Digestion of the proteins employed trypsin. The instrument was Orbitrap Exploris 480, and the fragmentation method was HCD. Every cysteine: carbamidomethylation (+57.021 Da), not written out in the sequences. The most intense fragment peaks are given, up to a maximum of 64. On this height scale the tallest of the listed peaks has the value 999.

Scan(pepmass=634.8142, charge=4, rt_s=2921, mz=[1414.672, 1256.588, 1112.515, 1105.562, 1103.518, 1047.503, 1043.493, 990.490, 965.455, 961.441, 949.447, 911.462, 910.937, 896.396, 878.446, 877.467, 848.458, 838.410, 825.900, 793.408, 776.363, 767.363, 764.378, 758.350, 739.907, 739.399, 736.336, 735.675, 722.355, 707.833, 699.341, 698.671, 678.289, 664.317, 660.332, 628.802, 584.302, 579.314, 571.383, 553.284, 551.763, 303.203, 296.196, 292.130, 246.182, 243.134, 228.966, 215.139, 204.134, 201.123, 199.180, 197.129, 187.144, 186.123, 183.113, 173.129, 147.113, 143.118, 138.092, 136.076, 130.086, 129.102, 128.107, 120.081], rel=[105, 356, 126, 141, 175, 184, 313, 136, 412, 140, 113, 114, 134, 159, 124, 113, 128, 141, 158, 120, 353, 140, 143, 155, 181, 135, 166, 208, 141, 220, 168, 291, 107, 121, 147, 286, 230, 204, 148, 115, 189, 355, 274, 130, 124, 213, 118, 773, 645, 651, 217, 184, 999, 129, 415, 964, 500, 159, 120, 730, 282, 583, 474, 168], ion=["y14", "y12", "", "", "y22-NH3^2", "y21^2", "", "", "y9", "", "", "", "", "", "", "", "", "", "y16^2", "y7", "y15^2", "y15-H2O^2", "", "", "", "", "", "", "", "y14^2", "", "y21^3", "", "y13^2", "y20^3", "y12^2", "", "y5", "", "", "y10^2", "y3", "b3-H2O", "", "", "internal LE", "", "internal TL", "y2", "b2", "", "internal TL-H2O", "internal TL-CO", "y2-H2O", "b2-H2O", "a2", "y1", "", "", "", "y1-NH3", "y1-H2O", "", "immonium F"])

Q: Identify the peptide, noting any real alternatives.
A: {"VTLEDGTGLVHSAPGHGDVDFEVGK": "very strong"}

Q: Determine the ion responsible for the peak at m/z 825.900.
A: The peak at m/z 825.900 belongs to y16^2, i.e. the last 16 residues (VHSAPGHGDVDFEVGK), charge 2+.

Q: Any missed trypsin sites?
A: None present.